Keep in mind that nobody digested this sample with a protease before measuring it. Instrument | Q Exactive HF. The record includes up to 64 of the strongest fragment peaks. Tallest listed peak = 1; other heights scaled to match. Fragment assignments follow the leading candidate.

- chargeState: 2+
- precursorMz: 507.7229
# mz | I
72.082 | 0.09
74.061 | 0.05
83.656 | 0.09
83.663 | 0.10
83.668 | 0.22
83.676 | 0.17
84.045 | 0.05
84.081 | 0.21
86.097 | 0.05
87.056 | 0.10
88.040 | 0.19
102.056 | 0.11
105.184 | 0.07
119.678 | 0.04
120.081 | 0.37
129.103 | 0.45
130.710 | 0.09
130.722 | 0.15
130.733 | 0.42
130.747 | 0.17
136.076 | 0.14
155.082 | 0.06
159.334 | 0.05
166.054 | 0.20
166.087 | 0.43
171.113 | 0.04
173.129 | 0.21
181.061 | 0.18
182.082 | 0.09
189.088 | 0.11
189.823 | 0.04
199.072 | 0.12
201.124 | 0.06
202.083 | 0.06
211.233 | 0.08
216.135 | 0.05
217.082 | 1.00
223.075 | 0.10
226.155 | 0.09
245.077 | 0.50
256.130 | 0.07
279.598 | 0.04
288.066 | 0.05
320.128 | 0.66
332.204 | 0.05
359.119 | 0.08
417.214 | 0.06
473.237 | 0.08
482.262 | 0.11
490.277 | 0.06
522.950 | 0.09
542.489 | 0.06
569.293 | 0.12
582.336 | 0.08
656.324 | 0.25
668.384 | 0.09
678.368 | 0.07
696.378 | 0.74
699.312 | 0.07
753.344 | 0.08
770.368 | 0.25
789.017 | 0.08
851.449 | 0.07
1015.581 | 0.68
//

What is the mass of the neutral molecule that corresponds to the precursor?
The calculation (m/z − 1.00728) × 2 returns 1013.431 Da.

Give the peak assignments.
217.082  a2
245.077  b2
166.087  y1
120.081  imm. F
770.368  y7
656.324  y6
84.081  imm. K-NH3
88.040  a1
569.293  y5
102.056  imm. E
482.262  y4
87.056  imm. N
753.344  y7-NH3
359.119  b3
74.061  imm. T
84.045  imm. E-H2O

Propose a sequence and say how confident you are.
DENSSKSTF (confident, 99%)

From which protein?
Nuclear pore complex protein Nup153 (NUP153, P49790), residues 1143 to 1151.